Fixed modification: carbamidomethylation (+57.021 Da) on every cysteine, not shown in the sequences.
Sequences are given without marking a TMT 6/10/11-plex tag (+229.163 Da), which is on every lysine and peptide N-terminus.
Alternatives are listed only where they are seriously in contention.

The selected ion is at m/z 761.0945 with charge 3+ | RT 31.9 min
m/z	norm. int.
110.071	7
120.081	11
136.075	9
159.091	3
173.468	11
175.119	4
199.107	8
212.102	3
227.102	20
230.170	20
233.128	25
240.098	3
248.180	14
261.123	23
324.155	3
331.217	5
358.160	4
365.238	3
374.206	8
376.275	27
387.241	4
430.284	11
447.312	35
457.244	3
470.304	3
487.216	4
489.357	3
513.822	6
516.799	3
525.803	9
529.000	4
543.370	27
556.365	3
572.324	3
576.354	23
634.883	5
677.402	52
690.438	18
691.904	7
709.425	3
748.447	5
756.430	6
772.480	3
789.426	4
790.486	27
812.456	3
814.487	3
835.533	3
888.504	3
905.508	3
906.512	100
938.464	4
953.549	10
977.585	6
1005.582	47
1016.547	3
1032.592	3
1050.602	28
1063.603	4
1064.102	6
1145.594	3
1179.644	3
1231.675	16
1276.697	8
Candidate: TVLFTDVPEPYLTEAK - secure, 99%
Mods: only the fixed ones
Calculated monoisotopic mass: 2280.2659 Da
Precursor mass error: -1.9 ppm
Matched intensity: 81%
Bonds covered: 14 of 15
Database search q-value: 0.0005
Source protein: Putative phosphate metabolism protein (CTHT_0037950, G0S887)
Residues: 191-206
Organism: Chaetomium thermophilum
Observed mass: 2280.262 Da
Order not fixed by the main ion series: T5-D6
Fragment assignments: [(120.081, "immonium F"), (136.075, "immonium Y"), (199.107, "internal PE-CO"), (227.102, "internal PE"), (230.170, "intact tag"), (233.128, "internal PY-CO"), (261.123, "internal PY"), (324.155, "internal PEP"), (331.217, "b1"), (374.206, "internal PYL"), (376.275, "y1"), (430.284, "b2"), (447.312, "y2"), (487.216, "internal PEPY"), (516.799, "y7-H2O++"), (525.803, "y7++"), (543.370, "b3"), (576.354, "y3"), (677.402, "y4"), (690.438, "b4"), (772.480, "y5-H2O"), (790.486, "y5"), (888.504, "b6-H2O"), (906.512, "b6"), (953.549, "y6"), (977.585, "a7"), (1005.582, "b7"), (1032.592, "y7-H2O"), (1050.602, "y7"), (1179.644, "y8"), (1231.675, "b9"), (1276.697, "y9")]

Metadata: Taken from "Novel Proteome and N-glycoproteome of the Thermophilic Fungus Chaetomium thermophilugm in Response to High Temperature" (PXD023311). Sample: Thermochaetoides thermophila. Digestion of the proteins employed trypsin. MS/MS on Q Exactive Plus, fragmentation by HCD.